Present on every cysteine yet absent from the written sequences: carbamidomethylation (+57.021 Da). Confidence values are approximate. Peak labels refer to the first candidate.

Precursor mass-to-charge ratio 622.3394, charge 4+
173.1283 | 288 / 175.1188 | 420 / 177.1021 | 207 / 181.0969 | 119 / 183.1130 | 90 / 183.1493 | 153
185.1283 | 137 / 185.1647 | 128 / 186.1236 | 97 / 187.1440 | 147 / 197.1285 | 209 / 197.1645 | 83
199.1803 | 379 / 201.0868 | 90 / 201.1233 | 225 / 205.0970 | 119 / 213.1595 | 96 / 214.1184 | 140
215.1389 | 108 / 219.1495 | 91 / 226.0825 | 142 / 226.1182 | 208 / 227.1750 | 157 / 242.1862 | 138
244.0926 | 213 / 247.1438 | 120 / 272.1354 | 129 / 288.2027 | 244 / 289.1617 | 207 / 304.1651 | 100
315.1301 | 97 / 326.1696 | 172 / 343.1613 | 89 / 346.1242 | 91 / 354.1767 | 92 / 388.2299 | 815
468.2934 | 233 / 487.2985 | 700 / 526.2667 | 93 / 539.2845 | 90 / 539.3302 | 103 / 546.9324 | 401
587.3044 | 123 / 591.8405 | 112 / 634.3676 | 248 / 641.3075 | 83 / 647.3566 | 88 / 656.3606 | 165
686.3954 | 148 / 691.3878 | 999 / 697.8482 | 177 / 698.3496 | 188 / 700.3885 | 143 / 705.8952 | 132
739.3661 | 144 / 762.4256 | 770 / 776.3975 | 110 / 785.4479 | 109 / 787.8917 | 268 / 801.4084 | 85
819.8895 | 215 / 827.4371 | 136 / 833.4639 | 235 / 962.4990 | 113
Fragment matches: int(IS-28) = 173.1283; y1 = 175.1188; int(GF-28) = 177.1021; int(IS-18) = 183.1130; int(GK) = 186.1236; int(PV) = 197.1285; int(EA) = 201.0868; int(IS) = 201.1233; int(GF) = 205.0970; int(VN) = 214.1184; int(FV-28) = 219.1495; int(NE-18) = 226.0825; b2 = 242.1862; int(NE) = 244.0926; int(FV) = 247.1438; y2-17 = 272.1354; y2 = 289.1617; int(GFV) = 304.1651; int(NEA) = 315.1301; int(PVQ(+0.98)) = 326.1696; int(Q(+0.98)VN) = 343.1613; int(SEE) = 346.1242; y3 = 388.2299; y4 = 487.2985; int(PVQ(+0.98)VN) = 539.2845; b5 = 587.3044; b11^2+ = 591.8405; y5 = 634.3676; b12-18^2+ = 647.3566; b12^2+ = 656.3606; y6 = 691.3878; b6 = 700.3885; b13^2+ = 705.8952; y7 = 762.4256; b15^2+ = 827.4371; y8 = 833.4639; y9 = 962.4990
Suggested sequence: KISEEIGKTPVQ(+0.98)VNEAAGFVVNR, highly likely
Formula: C109H180N30O36; Bonds covered: 15 of 22; Observed mass: 2485.328 Da; Order taken from the database: K1-I2, S3-E5, G7-V11

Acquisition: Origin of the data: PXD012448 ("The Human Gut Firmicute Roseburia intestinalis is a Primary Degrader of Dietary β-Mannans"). Origin (species): Roseburia intestinalis L1-82. For digestion, trypsin was used. Measured on Q Exactive (HCD).